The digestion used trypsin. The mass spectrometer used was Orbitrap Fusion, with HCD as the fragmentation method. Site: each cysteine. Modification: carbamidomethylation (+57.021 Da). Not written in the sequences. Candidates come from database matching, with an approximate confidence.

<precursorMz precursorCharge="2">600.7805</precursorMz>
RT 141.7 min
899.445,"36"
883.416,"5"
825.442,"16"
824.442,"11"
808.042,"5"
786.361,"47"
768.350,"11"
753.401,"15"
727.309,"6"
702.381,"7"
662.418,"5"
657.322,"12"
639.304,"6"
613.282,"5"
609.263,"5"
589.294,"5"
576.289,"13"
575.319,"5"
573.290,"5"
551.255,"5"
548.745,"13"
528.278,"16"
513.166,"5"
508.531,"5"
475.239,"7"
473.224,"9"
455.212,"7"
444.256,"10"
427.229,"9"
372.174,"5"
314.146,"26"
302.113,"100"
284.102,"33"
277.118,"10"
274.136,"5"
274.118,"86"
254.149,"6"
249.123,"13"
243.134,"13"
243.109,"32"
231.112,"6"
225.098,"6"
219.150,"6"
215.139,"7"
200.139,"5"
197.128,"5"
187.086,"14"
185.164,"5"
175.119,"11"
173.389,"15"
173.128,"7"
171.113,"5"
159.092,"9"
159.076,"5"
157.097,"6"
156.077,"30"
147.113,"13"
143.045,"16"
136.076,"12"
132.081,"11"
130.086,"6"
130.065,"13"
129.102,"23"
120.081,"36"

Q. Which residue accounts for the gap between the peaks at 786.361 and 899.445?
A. Observed difference: 113.084. Matching residue: leucine or isoleucine (L/I). Residue mass: 113.084.

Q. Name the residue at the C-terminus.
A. That is histidine (H).

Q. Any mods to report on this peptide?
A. No, none.

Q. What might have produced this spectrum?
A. DWIEETIASH
Chance of being right: 99%

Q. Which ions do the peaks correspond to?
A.
- y1, 156.077
- y2, 243.109
- y3, 314.146
- y4, 427.229
- y5, 528.278
- y6, 657.322
- y7, 786.361
- y8, 899.445
- b2, 302.113
- y2-H2O, 225.098
- y6-H2O, 639.304
- y7-H2O, 768.350
- b2-H2O, 284.102
- a2, 274.118
- int(AS), 159.076
- int(TI-H2O), 197.128
- int(TI), 215.139
- int(IE), 243.134
- int(IEE), 372.174
- int(IEET), 473.224
- imm. W, 159.092

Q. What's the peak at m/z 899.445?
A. For m/z 899.445, the assignment is y8: the last 8 residues (IEETIASH), charge 1+.

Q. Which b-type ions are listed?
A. b2.